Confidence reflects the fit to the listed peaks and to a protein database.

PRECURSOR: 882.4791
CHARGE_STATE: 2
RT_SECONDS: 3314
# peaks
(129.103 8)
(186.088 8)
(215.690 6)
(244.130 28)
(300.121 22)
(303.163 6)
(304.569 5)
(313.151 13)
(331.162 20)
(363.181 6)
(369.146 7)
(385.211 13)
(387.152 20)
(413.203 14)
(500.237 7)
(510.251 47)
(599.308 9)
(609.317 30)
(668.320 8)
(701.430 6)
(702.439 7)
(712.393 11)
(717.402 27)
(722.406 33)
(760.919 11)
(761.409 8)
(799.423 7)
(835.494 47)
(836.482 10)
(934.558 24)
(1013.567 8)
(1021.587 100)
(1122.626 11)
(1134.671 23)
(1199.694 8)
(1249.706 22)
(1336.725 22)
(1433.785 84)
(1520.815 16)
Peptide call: SGVSPSDISVLLVFMGR [probable, 90%]
Modifications: none
Chemical formula: C78H130N20O24S
Monoisotopic mass: 1762.9288 Da
Mass error: +8.4 ppm
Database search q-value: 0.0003
Source protein: tRNA uridine 5-carboxymethylaminomethyl modification enzyme MnmG (mnmG, F0RHB4)
Precursor neutral mass: 1762.944 Da
Termini: one end was not made by the enzyme
Peak assignments: b(3) (244.130), PSD internal (300.121), b(4)-H2O (313.151), b(4) (331.162), y(3) (363.181), SPSD internal (387.152), PSDI internal (413.203), PSDIS internal (500.237), y(4) (510.251), PSDISV internal (599.308), y(5) (609.317), y(13)^2 (717.402), y(6) (722.406), y(14)^2 (760.919), y(7) (835.494), y(8) (934.558), y(9) (1021.587), y(10) (1134.671), y(11) (1249.706), y(12) (1336.725), y(13) (1433.785), y(14) (1520.815)

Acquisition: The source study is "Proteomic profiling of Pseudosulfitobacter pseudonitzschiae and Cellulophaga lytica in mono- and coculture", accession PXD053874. Organisms in this study: Cellulophaga lytica and Pseudosulfitobacter pseudonitzschiae. Sample details: material: cells from agar colonies; medium: RMAR agar (1.2% agar). Proteolytic enzyme: trypsin. The measurements used Orbitrap Exploris 480 as the mass spectrometer and HCD for fragmentation.